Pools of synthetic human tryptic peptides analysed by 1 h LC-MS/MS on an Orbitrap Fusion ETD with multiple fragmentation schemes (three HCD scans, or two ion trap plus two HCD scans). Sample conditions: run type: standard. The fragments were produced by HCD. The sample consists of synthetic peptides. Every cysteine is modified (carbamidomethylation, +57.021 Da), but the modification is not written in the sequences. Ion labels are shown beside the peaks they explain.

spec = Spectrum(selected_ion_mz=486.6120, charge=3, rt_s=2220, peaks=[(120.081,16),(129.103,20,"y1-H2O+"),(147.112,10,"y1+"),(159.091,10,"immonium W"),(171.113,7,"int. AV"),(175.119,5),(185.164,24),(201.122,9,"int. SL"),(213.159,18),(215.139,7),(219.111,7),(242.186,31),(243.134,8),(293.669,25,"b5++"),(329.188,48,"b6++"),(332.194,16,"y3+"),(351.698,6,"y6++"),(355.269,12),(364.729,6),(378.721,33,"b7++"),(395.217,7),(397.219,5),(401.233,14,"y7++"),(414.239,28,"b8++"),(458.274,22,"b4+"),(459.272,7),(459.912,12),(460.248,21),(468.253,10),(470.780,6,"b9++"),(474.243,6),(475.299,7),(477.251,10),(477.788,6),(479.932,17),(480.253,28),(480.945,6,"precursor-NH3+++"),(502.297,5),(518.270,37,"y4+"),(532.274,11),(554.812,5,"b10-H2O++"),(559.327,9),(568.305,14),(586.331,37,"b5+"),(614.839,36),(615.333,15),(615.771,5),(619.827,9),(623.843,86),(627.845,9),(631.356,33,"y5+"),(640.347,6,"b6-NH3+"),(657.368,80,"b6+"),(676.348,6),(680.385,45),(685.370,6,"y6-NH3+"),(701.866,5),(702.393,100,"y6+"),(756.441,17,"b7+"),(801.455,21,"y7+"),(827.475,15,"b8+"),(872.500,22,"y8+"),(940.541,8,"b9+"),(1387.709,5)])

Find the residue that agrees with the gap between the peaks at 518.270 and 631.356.
The gap equals 113.086 and corresponds to leucine or isoleucine (L/I), which has a residue mass of 113.084.

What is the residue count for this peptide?
Length: 13 residues.

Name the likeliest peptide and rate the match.
RTSLQAVALWGQK - 99%

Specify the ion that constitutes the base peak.
The identity of the m/z 702.393 peak is y6+: the last 6 residues (ALWGQK), charge 1+.

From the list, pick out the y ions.
y1, y3, y4, y5, y6, y7 and y8.

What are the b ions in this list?
b4, b5, b6, b7, b8 and b9.

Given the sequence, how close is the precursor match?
-0.6 ppm, based on a calculated m/z of 486.6123.